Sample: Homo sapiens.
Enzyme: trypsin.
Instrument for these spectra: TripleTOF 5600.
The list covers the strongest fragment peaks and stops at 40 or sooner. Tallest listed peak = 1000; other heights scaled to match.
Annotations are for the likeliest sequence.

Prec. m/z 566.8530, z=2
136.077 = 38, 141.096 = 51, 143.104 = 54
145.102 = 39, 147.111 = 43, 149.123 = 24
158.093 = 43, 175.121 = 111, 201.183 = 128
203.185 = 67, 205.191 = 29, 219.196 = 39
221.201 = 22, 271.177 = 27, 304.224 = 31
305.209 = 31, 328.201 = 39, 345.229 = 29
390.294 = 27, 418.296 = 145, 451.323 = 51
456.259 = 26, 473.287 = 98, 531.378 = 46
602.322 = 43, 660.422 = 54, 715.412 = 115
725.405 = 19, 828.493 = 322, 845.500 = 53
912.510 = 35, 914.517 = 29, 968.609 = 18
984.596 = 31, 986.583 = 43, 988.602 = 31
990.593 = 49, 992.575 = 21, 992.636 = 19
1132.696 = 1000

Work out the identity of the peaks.
y1 = 175.121 | y3 = 345.229 | y4 = 473.287 | y5 = 602.322 | y6 = 715.412 | b1 = 418.296 | b2 = 531.378 | b3 = 660.422 | b5 = 845.500 | y1-NH3 = 158.093 | y2-NH3 = 271.177 | y3-NH3 = 328.201 | y4-NH3 = 456.259 | b5-NH3 = 828.493 | a1 = 390.294 | prec = 1132.696

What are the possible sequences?
1. [iTRAQ8plex]-LLEQGLR 98%

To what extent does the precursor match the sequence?
Compared with the calculated m/z (566.8532), the error amounts to -0.4 ppm.

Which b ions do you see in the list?
b1, b2, b3 and b5.

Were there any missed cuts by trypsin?
No.

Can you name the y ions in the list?
y1, y3, y4, y5 and y6.